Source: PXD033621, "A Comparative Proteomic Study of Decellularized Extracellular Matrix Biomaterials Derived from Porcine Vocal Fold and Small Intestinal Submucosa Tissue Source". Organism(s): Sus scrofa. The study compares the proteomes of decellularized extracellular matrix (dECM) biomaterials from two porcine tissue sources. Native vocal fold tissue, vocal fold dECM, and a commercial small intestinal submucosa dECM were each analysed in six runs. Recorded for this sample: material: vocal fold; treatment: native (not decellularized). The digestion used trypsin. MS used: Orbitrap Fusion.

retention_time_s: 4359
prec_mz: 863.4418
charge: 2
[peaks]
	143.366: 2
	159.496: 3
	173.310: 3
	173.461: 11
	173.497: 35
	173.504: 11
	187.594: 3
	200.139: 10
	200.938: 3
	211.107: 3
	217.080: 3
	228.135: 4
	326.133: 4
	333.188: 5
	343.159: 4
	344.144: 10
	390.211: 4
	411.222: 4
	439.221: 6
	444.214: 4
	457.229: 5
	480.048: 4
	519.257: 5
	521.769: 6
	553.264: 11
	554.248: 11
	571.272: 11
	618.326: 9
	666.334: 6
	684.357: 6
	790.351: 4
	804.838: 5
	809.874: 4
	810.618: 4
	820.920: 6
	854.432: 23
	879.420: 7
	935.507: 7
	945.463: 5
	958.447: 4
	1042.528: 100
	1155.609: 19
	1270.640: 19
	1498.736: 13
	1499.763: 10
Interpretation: QVDLDLPNNVVEGSAR
Assignment confidence: 99%
PTMs: none
Calculated monoisotopic mass: 1724.8693 Da
Mass error: -0.2 ppm
Explained intensity: 67%
Observed mass: 1724.869 Da
Residues whose order the peaks leave open: Q1-V2, N8-V10, S14-R16
Peak identities: 333.188 (y(3) +SAR), 390.211 (y(4) +G), 519.257 (y(5) +E), 618.326 (y(6) +V), 945.463 (y(9) +NNV), 1042.528 (y(10) +P), 521.769 (y(10)^2+), 1155.609 (y(11) +L), 1270.640 (y(12) +D), 1498.736 (y(14) +DL), 228.135 (b(2) +QV), 343.159 (b(3) +D), 571.272 (b(5) +LD), 684.357 (b(6) +L), 211.107 (b(2)-17), 326.133 (b(3)-17), 439.221 (b(4)-17), 553.264 (b(5)-18), 554.248 (b(5)-17), 200.139 (a(2)), 854.432 (parent-18^2+), 344.144 (internal DLD), 457.229 (internal DLDL)